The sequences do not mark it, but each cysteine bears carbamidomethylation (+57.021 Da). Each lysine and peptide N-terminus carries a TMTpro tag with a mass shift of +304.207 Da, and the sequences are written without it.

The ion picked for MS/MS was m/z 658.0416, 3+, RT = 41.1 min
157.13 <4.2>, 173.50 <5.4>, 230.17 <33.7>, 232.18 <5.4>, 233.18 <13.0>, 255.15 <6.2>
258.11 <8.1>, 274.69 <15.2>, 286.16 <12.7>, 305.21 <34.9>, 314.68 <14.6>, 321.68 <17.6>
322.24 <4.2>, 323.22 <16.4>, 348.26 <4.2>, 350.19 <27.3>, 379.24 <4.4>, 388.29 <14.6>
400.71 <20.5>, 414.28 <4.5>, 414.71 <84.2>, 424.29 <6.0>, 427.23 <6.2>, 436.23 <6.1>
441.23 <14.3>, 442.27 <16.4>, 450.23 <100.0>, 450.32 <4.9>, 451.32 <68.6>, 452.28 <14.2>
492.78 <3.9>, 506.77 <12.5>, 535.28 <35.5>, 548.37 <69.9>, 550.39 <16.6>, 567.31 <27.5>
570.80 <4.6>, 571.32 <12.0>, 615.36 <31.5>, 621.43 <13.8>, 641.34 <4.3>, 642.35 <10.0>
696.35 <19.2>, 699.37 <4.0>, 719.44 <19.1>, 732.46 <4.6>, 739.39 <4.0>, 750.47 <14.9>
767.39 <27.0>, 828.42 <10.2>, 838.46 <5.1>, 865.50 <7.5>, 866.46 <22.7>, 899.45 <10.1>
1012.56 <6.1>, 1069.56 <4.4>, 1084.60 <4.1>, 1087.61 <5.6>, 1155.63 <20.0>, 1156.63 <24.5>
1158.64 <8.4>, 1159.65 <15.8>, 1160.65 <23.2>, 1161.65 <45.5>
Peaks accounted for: y1 +K at 451.32; y2 +P at 548.37; y2^2 at 274.69; y4 +GN at 719.44; y6^2 +AI at 452.28; b1 +H at 442.27; b2 +E at 571.32; b2^2 at 286.16; b3 +A at 642.35; b3^2 at 321.68; b4 +G at 699.37; b4^2 at 350.19; b5 +E at 828.42; b5^2 at 414.71; b6 +A at 899.45; b6^2 at 450.23; b7^2 +L at 506.77; b8 +G at 1069.56; b8^2 at 535.28; b9^2 +A at 570.80; b6-H2O^2 at 441.23; a1 at 414.28; int(EAG) at 258.11; whole tag at 305.21
Possible peptides: {"HEAGEALGAIGNPK": "near certain, 99%"}
Precursor mass error: -0.3 ppm; Explained intensity: 54%; Cleavages seen: 12 of 13; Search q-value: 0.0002; Neutral mass: 1971.103 Da

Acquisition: The sample was sourced from Rattus norvegicus. Experimental condition: material: whole brain. The digestion used trypsin. The measurements used Orbitrap Fusion as the mass spectrometer and HCD for fragmentation.